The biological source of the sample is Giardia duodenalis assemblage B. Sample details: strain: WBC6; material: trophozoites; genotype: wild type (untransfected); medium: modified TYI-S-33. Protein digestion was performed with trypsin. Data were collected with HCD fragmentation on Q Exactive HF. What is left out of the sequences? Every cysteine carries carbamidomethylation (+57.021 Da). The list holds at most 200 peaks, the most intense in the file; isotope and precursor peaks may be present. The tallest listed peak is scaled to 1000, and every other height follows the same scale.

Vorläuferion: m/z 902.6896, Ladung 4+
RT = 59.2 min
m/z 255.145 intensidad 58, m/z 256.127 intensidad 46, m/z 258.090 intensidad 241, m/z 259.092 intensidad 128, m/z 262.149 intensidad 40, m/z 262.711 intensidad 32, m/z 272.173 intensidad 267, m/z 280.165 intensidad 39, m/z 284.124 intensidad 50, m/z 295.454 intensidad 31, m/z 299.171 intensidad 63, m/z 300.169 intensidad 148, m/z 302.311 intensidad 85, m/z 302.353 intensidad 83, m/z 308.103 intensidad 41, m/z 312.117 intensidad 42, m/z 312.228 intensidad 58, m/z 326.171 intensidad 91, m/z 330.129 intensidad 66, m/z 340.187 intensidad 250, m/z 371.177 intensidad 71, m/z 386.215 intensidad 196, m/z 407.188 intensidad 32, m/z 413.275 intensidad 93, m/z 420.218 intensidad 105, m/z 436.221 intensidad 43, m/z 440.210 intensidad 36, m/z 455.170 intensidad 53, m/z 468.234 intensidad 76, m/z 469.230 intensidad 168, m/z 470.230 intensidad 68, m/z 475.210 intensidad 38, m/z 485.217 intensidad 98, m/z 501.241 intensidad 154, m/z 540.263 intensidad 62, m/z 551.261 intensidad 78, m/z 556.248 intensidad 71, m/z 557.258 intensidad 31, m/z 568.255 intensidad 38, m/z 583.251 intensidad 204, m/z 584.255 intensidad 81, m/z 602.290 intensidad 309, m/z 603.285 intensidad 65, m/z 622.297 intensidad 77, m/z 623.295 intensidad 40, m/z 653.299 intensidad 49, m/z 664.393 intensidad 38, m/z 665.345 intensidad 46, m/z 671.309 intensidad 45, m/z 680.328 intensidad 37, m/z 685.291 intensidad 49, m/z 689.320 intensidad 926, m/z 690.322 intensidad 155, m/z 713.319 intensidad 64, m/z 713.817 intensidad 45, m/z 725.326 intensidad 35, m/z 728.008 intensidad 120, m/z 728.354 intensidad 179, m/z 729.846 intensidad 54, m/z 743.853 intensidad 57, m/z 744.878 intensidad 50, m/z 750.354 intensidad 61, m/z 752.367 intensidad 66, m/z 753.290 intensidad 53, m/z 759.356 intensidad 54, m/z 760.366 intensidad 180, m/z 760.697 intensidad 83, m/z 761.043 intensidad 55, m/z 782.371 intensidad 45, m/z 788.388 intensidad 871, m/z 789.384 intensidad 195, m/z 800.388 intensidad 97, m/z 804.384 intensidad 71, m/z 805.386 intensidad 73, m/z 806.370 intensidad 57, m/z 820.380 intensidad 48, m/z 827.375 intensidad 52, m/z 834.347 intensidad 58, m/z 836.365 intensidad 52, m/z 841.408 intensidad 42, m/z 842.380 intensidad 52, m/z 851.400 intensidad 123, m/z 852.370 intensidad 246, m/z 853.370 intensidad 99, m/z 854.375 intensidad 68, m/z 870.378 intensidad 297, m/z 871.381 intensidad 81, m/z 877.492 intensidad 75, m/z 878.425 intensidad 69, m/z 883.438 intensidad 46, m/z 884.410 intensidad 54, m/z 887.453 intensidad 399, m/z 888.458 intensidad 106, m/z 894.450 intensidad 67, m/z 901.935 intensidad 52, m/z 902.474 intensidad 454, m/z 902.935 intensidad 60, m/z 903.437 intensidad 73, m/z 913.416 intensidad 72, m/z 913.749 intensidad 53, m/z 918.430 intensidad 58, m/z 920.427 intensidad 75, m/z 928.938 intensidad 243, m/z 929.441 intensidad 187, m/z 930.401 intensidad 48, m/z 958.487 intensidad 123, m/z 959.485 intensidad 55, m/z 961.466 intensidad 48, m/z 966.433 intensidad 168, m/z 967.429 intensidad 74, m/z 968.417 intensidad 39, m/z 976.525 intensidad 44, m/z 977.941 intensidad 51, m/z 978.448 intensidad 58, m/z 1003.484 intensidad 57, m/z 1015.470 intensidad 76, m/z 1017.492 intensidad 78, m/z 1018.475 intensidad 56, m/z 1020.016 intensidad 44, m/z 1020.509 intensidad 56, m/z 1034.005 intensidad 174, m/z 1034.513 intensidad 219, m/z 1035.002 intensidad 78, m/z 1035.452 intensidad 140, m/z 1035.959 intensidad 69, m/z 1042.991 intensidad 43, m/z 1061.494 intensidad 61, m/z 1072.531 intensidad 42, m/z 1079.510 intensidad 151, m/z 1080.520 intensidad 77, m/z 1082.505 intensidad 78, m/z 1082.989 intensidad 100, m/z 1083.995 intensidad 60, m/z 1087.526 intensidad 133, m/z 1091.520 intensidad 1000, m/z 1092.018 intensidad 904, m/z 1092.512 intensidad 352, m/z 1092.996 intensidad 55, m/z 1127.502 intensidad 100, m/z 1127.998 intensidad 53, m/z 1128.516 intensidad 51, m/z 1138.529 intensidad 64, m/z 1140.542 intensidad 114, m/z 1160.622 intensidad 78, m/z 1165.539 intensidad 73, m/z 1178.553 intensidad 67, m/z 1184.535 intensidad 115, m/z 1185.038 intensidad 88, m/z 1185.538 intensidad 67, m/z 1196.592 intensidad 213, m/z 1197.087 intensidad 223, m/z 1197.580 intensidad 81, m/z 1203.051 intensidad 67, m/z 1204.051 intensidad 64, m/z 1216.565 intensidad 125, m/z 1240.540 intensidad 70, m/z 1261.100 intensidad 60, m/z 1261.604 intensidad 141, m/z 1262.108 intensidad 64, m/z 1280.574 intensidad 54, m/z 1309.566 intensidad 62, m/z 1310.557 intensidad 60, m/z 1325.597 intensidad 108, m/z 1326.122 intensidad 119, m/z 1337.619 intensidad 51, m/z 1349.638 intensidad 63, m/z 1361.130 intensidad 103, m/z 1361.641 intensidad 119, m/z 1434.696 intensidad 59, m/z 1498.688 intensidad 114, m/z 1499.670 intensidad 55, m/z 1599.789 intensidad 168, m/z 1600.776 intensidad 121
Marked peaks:
272.173	y2
386.215	y3
501.241	y4
602.290	y5
689.320	y6
788.388	y7
887.453	y8
958.487	y9
1087.526	y10
1216.565	y11
665.345	y12^2+
308.103	b2
455.170	b3
568.255	b4
804.384	b6
918.430	b7
1017.492	b8
1349.638	b11
743.853	b12^2+
1599.789	b13
800.388	b13^2+
928.938	b15^2+
1034.005	b17^2+
1091.520	b18^2+
728.008	b18^3+
760.366	b19^3+
1196.592	b20^2+
1261.100	b21^2+
1361.130	b23^2+
255.145	y2-17
671.309	y6-18
1178.553	y21-17^2+
920.427	b15-17^2+
1082.505	b18-18^2+
1082.989	b18-17^2+
540.263	a4
258.090	int PC
259.092	int EE
312.117	int EEA-18
326.171	int PLD
330.129	int EEA
340.187	int PIE
469.230	int PIEE
583.251	int PCPLD
470.230	int PIEE 13C
584.255	int PCPLD 13C
690.322	y6 13C
760.697	b19^3+ 13C
789.384	y7 13C
805.386	b6 13C
888.458	y8 13C
929.441	b15^2+ 13C
959.485	y9 13C
1034.513	b17^2+ 13C
1092.018	b18^2+ 13C
1092.512	b18^2+ 13C2
1197.087	b20^2+ 13C
1197.580	b20^2+ 13C2
1261.604	b21^2+ 13C
1262.108	b21^2+ 13C2
1361.641	b23^2+ 13C
Proposed sequence: CFFLVHNVFANHLPCPLDPIEEAVVSTDNPR - confident, 99%
PTMs: only the fixed ones
Calculated monoisotopic mass: 3606.7388 Da
Precursor error: -2.6 ppm
Explained intensity: 57%
Bonds covered: 23 of 30
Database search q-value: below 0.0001
Observed mass: 3606.729 Da
Order taken from the database: C1-F2, V5-H6, F9-N11, P14-C15, P16-L17, P30-R31